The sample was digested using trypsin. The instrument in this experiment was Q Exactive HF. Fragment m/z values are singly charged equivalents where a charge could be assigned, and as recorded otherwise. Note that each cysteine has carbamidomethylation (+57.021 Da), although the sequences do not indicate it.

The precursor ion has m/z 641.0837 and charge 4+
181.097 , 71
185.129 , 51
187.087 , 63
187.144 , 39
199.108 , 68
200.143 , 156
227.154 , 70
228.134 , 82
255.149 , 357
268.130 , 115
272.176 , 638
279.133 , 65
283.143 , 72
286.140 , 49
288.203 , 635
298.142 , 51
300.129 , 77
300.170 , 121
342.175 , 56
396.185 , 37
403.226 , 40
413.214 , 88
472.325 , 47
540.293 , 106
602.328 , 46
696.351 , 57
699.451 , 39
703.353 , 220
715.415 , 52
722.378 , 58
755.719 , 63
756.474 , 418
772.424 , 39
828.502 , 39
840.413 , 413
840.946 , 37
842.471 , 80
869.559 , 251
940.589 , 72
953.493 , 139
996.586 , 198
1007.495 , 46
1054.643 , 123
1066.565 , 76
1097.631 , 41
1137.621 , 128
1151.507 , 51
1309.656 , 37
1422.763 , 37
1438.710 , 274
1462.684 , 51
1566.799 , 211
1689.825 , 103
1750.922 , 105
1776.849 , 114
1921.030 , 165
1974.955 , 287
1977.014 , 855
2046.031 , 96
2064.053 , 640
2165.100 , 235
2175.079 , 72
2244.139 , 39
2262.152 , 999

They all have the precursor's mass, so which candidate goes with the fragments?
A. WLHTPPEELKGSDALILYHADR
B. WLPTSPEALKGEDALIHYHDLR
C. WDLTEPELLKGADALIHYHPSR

Option B. b and y ions that find a matching peak: 4 for A, 17 for B and 0 for C.

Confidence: secure
Fragment matches: 181.097: int(PT-H2O) | 185.129: int(AL) | 199.108: int(PT) | 268.130: int(PTS-H2O) | 272.176: a2 | 286.140: int(PTS) | 288.203: y2 | 298.142: int(PEA) | 300.170: b2 | 403.226: y3 | 540.293: y4 | 703.353: y5 | 722.378: y19+++ | 840.413: y6 | 953.493: y7 | 1066.565: y8 | 1137.621: y9 | 1438.710: y12 | 1566.799: y13 | 1750.922: y15 | 1977.014: y17 | 2046.031: y18-H2O | 2064.053: y18 | 2165.100: y19 | 2244.139: y20-H2O | 2262.152: y20